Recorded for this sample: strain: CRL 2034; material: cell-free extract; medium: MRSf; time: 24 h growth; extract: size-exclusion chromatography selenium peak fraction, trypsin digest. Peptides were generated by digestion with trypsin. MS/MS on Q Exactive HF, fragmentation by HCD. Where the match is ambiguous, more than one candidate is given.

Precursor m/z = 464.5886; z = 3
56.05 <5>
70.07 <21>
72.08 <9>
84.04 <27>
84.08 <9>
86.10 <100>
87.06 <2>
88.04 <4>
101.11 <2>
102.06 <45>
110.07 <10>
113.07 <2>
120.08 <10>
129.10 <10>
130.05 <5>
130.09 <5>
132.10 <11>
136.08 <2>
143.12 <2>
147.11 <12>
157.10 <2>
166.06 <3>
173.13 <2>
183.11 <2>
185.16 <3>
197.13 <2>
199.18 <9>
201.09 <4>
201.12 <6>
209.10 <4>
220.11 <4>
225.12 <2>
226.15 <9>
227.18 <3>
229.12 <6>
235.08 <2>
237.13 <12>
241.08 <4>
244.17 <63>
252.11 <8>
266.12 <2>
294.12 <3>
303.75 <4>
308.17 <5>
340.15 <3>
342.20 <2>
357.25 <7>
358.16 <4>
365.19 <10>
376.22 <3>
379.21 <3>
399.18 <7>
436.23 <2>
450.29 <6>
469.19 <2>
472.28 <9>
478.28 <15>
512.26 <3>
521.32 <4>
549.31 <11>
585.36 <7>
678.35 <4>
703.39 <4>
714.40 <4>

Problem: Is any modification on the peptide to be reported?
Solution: Modifications to report: none.

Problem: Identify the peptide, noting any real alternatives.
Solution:
#1 VHAGLAEELDIPK: 99%

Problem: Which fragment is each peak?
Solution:
147.11  y1
244.17  y2
357.25  y3
472.28  y4
585.36  y5
714.40  y6
237.13  b2
308.17  b3
365.19  b4
478.28  b5
549.31  b6
678.35  b7
129.10  y1-18
130.09  y1-17
226.15  y2-18
521.32  a6
201.09  internal AE
201.12  internal LD-28
209.10  internal HA
229.12  internal LD
266.12  internal HAG
340.15  internal ELD-18
342.20  internal LDI
358.16  internal ELD
379.21  internal HAGL
70.07  Imm-P
72.08  Imm-V
84.04  Imm-E-18
84.08  Imm-K-17
86.10  Imm-L/I
88.04  Imm-D
101.11  Imm-K
102.06  Imm-E
110.07  Imm-H

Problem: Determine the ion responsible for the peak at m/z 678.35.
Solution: That's b7 at m/z 678.35, in other words the first 7 residues (VHAGLAE), charge 1+.